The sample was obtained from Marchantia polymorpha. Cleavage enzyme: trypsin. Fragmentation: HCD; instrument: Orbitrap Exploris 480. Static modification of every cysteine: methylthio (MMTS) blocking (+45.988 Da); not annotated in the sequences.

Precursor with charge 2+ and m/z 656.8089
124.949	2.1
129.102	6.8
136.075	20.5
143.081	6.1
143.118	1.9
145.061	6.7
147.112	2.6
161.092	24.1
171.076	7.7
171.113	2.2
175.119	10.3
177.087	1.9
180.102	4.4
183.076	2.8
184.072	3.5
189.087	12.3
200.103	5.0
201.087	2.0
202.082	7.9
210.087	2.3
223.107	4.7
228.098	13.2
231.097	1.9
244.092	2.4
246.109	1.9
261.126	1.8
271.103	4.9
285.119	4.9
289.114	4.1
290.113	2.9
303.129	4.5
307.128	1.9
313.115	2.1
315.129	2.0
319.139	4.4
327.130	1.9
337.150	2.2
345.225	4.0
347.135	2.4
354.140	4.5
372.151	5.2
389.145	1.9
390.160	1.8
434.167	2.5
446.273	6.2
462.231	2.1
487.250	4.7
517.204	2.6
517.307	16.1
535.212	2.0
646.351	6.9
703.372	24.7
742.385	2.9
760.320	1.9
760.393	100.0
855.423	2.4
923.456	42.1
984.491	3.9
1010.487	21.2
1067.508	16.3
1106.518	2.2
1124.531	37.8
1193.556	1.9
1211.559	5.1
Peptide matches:
* TSGGSYGGEATGIR: confident
Chemical formula: C53H85N17O22
Calculated mass: 1311.6055 Da
Mass error: -1.7 ppm
Explained intensity: 83%
Bonds covered: 12 of 13
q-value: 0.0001
Residues whose order the peaks leave open: G12-I13
Annotation: 136.075: imm(Y); 143.118: int GI-CO; 145.061: int SG; 161.092: a2; 171.076: b2-H2O; 171.113: int GI; 175.119: y1; 183.076: int EA-H2O; 184.072: int SGG-H2O; 189.087: b2; 201.087: int EA; 202.082: int SGG; 228.098: b3-H2O; 244.092: int GGE; 246.109: b3; 285.119: b4-H2O; 289.114: int SGGS; 303.129: b4; 315.129: int GGEA; 345.225: y3; 372.151: b5-H2O; 390.160: b5; 446.273: y4; 462.231: y9++; 517.307: y5; 535.212: b6-H2O; 646.351: y6; 703.372: y7; 742.385: y8-H2O; 760.393: y8; 923.456: y9; 1010.487: y10; 1067.508: y11; 1106.518: y12-H2O; 1124.531: y12; 1193.556: y13-H2O; 1211.559: y13